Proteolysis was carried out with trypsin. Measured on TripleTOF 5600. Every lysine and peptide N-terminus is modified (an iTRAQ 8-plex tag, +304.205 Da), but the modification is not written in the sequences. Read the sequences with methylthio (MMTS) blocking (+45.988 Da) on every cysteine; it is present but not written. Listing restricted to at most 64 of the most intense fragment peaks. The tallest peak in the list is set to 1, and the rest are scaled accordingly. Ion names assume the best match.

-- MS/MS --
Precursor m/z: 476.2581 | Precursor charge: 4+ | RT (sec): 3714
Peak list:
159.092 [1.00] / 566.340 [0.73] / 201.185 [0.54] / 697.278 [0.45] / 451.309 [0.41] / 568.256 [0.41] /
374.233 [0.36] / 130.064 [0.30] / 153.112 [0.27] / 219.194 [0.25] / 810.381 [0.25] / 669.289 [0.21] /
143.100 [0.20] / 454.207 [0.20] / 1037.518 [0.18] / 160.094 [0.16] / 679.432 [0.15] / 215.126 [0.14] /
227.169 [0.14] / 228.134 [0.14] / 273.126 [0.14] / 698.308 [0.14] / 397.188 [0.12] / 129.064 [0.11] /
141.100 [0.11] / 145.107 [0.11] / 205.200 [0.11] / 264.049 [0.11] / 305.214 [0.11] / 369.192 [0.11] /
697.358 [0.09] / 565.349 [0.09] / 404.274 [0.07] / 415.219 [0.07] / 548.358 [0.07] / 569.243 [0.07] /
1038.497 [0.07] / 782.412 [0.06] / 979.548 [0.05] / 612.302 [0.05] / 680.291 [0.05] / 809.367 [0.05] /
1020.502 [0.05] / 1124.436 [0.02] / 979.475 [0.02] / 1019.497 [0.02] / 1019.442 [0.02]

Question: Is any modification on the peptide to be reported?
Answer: No.

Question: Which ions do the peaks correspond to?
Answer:
566.340: y2 +DK
679.432: y3 +L
979.548: y5 +NW
454.207: b1 +C
568.256: b2 +N
810.381: b4 +EI
1037.518: b6 +IN
1019.497: b6-H2O
669.289: a3
159.092: immonium W
305.214: intact tag
160.094: immonium W 13C

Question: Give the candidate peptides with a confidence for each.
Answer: CNEIINWLDK
Match probability: 99%

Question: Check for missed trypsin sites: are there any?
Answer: None.